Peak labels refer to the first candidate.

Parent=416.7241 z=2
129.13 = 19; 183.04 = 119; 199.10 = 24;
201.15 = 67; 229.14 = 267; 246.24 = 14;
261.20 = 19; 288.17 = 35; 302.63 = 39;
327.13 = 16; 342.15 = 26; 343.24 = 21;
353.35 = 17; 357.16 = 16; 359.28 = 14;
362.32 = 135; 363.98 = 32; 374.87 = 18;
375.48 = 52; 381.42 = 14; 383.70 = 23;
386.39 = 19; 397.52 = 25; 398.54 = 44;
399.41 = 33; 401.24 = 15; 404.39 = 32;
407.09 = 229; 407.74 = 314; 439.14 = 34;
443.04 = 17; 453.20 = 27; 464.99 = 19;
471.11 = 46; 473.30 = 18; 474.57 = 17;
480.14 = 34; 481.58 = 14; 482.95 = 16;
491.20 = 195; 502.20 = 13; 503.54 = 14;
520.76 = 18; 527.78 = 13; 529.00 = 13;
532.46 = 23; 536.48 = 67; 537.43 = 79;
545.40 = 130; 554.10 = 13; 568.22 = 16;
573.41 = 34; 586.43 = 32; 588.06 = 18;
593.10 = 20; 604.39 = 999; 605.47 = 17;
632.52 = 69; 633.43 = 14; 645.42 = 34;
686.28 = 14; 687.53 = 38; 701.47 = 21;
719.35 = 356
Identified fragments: y3 362.32, y4 491.20, y5 604.39, y5++ 302.63, y6 719.35, b2 229.14, b3 342.15, b4 471.11, y5-H2O 586.43, y6-H2O 701.47, b4-H2O 453.20, a2 201.15, parent-H2O++ 407.74, y5 iso1 605.47
Candidate peptides:
- IDLETNK | high
PTMs: none | Calculated monoisotopic mass: 831.4338 Da | Mass error: -0.2 ppm | Share of listed intensity explained: 61% | Bonds covered: 4 of 6 | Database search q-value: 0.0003

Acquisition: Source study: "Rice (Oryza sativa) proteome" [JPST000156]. The sample under study is from Oryza sativa. Sample details: material: undifferentiated cultured cells; extract: tryptic digest. Digestion of the proteins employed trypsin. Spectrometer: LTQ Orbitrap. Fragments were measured at unit resolution, so match them within 0.5 m/z.